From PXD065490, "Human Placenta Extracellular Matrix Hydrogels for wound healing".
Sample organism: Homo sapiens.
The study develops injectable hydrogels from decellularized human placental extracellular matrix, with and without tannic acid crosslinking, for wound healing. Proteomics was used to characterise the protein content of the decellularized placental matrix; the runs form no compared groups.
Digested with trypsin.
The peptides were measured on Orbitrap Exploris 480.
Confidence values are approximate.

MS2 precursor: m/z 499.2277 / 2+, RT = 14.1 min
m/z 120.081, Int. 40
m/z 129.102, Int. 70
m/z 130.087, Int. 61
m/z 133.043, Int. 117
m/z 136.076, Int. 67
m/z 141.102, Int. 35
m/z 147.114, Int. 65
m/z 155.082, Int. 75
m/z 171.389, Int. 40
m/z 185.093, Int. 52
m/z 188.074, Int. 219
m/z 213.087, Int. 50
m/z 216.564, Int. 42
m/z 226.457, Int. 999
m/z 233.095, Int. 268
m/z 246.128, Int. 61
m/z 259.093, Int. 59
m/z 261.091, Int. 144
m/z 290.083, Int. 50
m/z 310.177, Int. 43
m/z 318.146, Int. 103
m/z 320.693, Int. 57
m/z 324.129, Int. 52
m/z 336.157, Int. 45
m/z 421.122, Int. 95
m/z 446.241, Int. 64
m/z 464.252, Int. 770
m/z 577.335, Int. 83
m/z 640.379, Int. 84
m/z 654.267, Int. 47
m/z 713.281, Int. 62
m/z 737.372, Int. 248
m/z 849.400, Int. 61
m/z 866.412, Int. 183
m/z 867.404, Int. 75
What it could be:
* MEC[Carbamidomethyl]LPGYK, probability 0.99
Modified residues: carbamidomethylation on C3 | Molecular formula: C43H68N10O13S2 | Theoretical neutral mass: 996.4409 Da | Error: -0.0 ppm | Matched intensity: 55% | Backbone bonds with an ion: 6 of 7 | Protein: Latent-transforming growth factor beta-binding protein 1 (LTBP1, Q14766) | Location: 610-617 | Taxon: Homo sapiens | Observed mass: 996.441 Da | Termini: one end was not made by the enzyme | Order not fixed by the main ion series: P5-G6
Explained peaks: y1-H2O (129.102) | y1-NH3 (130.087) | imm(C(cam)) (133.043) | imm(Y) (136.076) | y1 (147.114) | internal-PG (155.082) | a2 (233.095) | b2 (261.091) | internal-EC[Carbamidomethyl] (290.083) | y2 (310.177) | internal-PGY (318.146) | b3 (421.122) | y4-H2O (446.241) | y4 (464.252) | y5 (577.335) | y6 (737.372) | y7 (866.412)